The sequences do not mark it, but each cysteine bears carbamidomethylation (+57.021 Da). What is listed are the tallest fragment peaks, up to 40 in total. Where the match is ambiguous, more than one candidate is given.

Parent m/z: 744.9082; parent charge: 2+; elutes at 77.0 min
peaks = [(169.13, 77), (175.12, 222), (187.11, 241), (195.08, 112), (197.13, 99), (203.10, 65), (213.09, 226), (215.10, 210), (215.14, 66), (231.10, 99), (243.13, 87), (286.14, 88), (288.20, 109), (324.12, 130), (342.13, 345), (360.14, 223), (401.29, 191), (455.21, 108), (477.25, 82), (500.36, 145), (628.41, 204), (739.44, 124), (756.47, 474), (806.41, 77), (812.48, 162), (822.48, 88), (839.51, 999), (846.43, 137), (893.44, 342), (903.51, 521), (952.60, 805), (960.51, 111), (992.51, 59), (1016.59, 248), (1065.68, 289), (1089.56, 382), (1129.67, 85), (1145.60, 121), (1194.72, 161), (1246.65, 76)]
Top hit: ETELIM[Oxidation]QQVLLR
Probability correct: 99%
PTMs: oxidation on M6 | Formula: C64H113N17O21S | Cleavages seen: 10 of 11 | Protein: Uncharacterized protein (g.34836, A0A1B6EXP5) | Position in protein: 179-190 | Neutral mass: 1487.802 Da
Fragment annotation: 175.12 = y1 | 288.20 = y2 | 401.29 = y3 | 500.36 = y4 | 628.41 = y5 | 756.47 = y6 | 903.51 = y7 | 1016.59 = y8 | 1129.67 = y9 | 231.10 = b2 | 360.14 = b3 | 739.44 = y6-NH3 | 839.51 = y7-CH4SO | 952.60 = y8-CH4SO | 1065.68 = y9-CH4SO | 1194.72 = y10-CH4SO | 213.09 = b2-H2O | 342.13 = b3-H2O | 455.21 = b4-H2O | 203.10 = a2 | 215.14 = internal-EL-CO | 243.13 = internal-EL
Probably mixed in: DVANPVSTLDCAVK [z=2] - 215.10 = b2 | 286.14 = b3 | 477.25 = y4 | 806.41 = y7 | 893.44 = y8 | 992.51 = y9 | 1089.56 = y10

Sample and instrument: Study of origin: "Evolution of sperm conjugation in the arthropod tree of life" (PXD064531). Sample conditions: organism: Cuerna striata; material: spermatostyles (pooled from several males); extract: SDS-PAGE gel slice, in-gel tryptic digest; fraction: gel slice 3. Digest: trypsin. Mass spectrometer used: Orbitrap Fusion Lumos.